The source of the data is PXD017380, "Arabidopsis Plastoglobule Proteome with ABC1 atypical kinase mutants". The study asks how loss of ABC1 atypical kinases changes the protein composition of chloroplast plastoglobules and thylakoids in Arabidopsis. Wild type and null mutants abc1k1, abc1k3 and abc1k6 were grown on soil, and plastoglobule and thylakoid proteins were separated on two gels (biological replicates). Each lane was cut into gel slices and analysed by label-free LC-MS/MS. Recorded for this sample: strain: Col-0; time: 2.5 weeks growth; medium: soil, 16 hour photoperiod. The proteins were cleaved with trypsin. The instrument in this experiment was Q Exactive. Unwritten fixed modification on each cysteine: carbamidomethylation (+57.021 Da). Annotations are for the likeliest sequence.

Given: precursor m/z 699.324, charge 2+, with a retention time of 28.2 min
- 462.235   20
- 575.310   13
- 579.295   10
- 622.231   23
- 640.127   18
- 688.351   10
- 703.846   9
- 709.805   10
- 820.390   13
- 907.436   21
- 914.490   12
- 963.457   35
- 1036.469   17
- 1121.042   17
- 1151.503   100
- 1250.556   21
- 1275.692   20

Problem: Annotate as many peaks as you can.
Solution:
* 462.235 = y4
* 575.310 = y5 +I
* 820.390 = y7 +MN
* 907.436 = y8 +S
* 1036.469 = y9 +E
* 1151.503 = y10 +D
* 1250.556 = y11 +V

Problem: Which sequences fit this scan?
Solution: FVDESMNINSNK, probability 0.99

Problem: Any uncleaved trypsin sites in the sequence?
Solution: None.